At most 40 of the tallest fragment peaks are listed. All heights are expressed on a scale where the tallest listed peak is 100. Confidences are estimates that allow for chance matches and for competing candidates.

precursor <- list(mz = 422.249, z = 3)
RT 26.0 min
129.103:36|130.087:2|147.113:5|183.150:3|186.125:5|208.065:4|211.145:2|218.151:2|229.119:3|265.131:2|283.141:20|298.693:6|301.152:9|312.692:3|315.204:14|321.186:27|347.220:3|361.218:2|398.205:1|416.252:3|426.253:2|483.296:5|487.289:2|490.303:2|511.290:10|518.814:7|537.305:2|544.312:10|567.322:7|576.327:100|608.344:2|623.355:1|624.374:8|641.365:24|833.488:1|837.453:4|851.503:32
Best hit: IN(+0.98)GKPLPGATPAK [almost certain]
Calculated mass: 1263.7187 Da
Explained intensity: 89%
Backbone bonds with an ion: 12 of 12
Source protein: tRNA selenocysteine 1-associated protein 1 (TRNAU1AP, Q9NX07)
Protein's organism: Homo sapiens
Precursor neutral mass: 1263.725 Da
Fragment ions: 129.103 (y1-H2O), 130.087 (y1-NH3), 147.113 (y1), 183.150 (internal PL-CO), 186.125 (internal GK), 211.145 (internal PL), 218.151 (y2), 229.119 (b2), 301.152 (internal N(+0.98)GK), 312.692 (b6^2+), 315.204 (y3), 321.186 (y7^2+), 361.218 (b7^2+), 398.205 (internal N(+0.98)GKP), 416.252 (y4), 426.253 (y9^2+), 483.296 (a5), 487.289 (y5), 490.303 (y10^2+), 511.290 (b5), 518.814 (y11^2+), 537.305 (internal PLPGAT), 544.312 (y6), 567.322 (y12-H2O^2+), 576.327 (y12^2+), 623.355 (y7-H2O), 624.374 (b6), 641.365 (y7), 833.488 (y9-H2O), 851.503 (y9)

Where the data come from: The material is from Homo sapiens. The enzyme used for digestion was trypsin. Frag. method: HCD.